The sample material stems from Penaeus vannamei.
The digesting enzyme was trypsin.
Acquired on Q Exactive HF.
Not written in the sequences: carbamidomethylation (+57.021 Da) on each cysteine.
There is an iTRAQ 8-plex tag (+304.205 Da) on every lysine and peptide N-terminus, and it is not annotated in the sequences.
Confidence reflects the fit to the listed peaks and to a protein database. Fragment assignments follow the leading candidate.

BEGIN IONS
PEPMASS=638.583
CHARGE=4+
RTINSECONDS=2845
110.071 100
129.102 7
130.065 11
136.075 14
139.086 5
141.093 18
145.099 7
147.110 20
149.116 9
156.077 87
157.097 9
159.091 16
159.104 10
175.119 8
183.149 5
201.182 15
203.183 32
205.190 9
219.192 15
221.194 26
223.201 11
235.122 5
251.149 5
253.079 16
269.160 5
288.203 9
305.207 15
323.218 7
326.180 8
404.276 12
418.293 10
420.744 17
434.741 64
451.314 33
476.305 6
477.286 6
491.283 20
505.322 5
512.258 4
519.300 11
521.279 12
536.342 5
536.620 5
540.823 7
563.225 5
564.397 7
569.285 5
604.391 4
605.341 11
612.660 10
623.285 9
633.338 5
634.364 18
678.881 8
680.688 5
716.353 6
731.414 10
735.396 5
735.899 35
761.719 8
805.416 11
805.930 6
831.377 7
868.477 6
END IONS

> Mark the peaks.
156.08 [y1]; 269.16 [y2]; 326.18 [y3]; 512.26 [y4]; 569.29 [y5]; 716.35 [y6]; 831.38 [y7]; 404.28 [b1]; 519.30 [b2]; 476.31 [b3++]; 540.82 [b4++]; 605.34 [b5++]; 678.88 [b6++]; 735.90 [b7++]; 536.62 [b8+++]; 612.66 [b10+++]; 680.69 [b12+++]; 761.72 [b14+++]; 251.15 [y2-H2O]; 110.07 [H immonium]; 159.09 [W immonium]

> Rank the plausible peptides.
VDKEEFNHLDFGWGIH
Confidence in the match: 0.99

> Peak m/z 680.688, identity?
Identity of m/z 680.688: b12+++ - the first 12 residues (VDKEEFNHLDFG), charge 3+.